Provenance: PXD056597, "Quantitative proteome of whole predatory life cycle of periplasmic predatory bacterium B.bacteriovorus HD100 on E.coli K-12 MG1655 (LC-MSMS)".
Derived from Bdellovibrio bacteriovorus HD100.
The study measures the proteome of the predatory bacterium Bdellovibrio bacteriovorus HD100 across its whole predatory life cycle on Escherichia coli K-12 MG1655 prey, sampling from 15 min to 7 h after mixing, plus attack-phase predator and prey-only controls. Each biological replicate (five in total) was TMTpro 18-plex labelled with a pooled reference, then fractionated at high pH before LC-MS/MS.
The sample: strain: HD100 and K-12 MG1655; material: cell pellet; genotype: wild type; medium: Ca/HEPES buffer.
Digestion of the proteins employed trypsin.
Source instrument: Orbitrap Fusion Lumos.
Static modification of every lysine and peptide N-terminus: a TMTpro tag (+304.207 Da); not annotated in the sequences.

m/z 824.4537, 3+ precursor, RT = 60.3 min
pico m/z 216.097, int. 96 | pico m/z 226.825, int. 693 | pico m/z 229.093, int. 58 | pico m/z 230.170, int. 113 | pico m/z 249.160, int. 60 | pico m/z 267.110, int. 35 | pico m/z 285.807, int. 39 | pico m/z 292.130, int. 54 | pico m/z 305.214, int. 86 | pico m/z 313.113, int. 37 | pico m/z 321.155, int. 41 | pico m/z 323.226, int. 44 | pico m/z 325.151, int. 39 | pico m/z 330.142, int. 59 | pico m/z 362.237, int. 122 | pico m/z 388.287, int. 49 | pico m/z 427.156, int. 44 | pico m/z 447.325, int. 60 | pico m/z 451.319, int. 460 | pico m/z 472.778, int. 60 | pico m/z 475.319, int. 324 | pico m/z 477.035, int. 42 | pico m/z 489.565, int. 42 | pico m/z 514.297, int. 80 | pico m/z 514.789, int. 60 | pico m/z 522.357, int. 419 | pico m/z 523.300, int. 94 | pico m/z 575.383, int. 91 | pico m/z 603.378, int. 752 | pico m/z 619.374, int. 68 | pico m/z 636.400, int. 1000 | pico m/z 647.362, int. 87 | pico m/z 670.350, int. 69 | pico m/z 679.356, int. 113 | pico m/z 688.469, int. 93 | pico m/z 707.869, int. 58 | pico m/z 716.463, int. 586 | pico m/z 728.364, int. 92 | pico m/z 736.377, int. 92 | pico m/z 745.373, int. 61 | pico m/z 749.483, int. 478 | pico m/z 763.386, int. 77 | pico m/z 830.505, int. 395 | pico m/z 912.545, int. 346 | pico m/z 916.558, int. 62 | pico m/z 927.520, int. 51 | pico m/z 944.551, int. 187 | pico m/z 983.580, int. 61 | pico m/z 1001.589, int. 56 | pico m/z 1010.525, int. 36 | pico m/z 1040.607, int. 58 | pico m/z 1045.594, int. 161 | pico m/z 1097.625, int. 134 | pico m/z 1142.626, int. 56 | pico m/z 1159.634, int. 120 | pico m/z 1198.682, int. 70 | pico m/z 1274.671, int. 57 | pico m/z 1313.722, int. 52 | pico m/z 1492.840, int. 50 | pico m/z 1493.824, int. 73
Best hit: GIQINNTNNTGGAYINAK
Certainty: 0.99
Modifications: only the fixed ones
Explained intensity: 71%
Bonds covered: 17 of 17
Source protein: Cell wall surface anchor family protein (Bd1712, Q6MMC4)
Species: Bdellovibrio bacteriovorus
Order not fixed by the main ion series: none
Fragment annotation: 636.40 y3+ | 603.38 b3+ | 716.46 b4+ | 749.48 y4+ | 451.32 y1+ | 522.36 y2+ | 830.51 b5+ | 912.55 y5+ | 475.32 b2+ | 944.55 b6+ | 1045.59 b7+ | 1097.63 y8+ | 362.24 b1+ | 1159.63 b8+ | 216.10 internal-NT | 688.47 a4+ | 575.38 a3+ | 305.21 intact tag | 1198.68 y9+ | 619.37 y3-NH3+ | 916.56 a6+ | 983.58 y6+ | 447.33 a2+ | 330.14 internal-NNT | 229.09 internal-NN | 1040.61 y7+ | 292.13 internal-GAY | 927.52 b6-NH3+